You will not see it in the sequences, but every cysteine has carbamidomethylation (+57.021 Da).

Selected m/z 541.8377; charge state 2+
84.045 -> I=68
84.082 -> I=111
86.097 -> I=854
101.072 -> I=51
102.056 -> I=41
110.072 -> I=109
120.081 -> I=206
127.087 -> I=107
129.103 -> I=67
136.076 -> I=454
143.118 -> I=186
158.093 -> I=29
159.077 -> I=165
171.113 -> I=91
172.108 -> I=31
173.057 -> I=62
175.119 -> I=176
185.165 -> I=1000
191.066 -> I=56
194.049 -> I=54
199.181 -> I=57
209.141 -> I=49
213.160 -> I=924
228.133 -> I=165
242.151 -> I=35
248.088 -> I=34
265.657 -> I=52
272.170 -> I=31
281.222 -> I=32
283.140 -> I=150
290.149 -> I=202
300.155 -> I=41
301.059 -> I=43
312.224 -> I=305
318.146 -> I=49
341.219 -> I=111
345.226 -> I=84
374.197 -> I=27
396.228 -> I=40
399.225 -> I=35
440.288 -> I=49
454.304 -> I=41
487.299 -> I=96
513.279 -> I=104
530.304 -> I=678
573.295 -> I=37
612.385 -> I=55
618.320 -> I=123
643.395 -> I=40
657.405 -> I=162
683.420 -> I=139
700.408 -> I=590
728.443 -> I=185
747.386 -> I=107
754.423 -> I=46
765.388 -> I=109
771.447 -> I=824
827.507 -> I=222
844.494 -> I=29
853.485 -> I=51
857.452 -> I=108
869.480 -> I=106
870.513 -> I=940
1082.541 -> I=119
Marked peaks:
86.097	Imm-L/I
143.118	int(VA-28)
158.093	y1-17
171.113	int(VA)
175.119	y1
185.165	a2
213.160	b2
228.133	int(VAG)
242.151	int(AGL)
312.224	b3
341.219	int(IVAG)
440.288	b5
513.279	y4-17
530.304	y4
700.408	y6
754.423	y7-17
771.447	y7
853.485	y8-17
870.513	y8
Proposed sequence: VIVAGLPK(carb)SR
ID confidence: 90%
Error: +0.1 ppm
Cleavages seen: 6 of 9
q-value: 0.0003
Species: Pseudomonas aeruginosa
Order not shown by the fragments: V1-I2, P7-S9

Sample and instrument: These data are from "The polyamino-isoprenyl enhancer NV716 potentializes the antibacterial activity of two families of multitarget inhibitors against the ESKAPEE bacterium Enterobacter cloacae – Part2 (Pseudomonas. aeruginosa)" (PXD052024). The specimen is from Pseudomonas aeruginosa BWHPSA046. Conditions of this sample: strain: PAO1; material: total cell lysate; extract: streptavidin enrichment of desthiobiotin-clicked proteins. The proteins underwent trypsin digestion. The peptides were measured on Q Exactive Plus. Fragments with a clear isotope pattern were recalculated as singly charged ions.